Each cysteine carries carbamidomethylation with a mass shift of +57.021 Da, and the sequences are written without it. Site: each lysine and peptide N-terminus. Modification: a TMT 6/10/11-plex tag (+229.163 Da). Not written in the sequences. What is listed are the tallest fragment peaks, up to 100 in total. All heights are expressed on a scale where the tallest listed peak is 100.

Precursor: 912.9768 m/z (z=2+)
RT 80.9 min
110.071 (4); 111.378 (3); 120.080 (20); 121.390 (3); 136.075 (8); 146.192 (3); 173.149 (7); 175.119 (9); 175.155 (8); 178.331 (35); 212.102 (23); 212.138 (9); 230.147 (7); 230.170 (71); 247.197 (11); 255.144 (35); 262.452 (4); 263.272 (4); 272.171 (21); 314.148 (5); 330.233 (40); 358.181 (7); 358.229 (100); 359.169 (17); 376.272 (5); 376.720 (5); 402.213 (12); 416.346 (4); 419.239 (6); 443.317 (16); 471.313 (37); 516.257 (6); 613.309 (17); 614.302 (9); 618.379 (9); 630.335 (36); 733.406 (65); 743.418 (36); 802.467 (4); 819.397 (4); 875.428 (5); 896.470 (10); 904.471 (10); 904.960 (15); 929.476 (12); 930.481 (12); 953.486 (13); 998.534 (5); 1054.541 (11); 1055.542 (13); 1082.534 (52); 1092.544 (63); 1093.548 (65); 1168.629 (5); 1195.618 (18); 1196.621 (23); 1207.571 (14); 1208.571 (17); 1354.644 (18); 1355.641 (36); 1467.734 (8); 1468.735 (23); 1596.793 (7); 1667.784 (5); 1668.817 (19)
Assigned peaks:
mz,ion
175.119,y1
272.171,y2
419.239,y3
630.335,y5
743.418,y6
929.476,y8
1092.544,y9
1207.571,y10
1354.644,y11
1467.734,y12
358.229,b1
471.313,b2
618.379,b3
733.406,b4
896.470,b5
953.486,b6
1082.534,b7
1195.618,b8
255.144,y2-NH3
402.213,y3-NH3
516.257,y4-NH3
613.309,y5-NH3
330.233,a1
443.317,a2
1054.541,a7
904.471,precursor-NH3++
212.102,int. PN
359.169,int. PNF
120.080,immonium F
136.075,immonium Y
230.170,whole tag
930.481,y8 M+1
1055.542,a7 M+1
1093.548,y9 M+1
1196.621,b8 M+1
1208.571,y10 M+1
Suggested sequence: QIFDYGEIPNFPR (99%)
Calculated mass: 1823.9409 Da
Explained intensity: 78%
Backbone bonds with an ion: 11 of 12
Taxon: Homo sapiens
Observed mass: 1823.939 Da
Residues whose order the peaks leave open: P9-N10

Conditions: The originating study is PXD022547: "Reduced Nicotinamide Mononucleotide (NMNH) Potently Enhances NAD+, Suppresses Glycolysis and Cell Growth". Taxon: Homo sapiens. Recorded for this sample: material: cultured cells. Digestion enzyme: trypsin. Acquisition details: instrument Orbitrap Fusion Lumos, fragmentation HCD.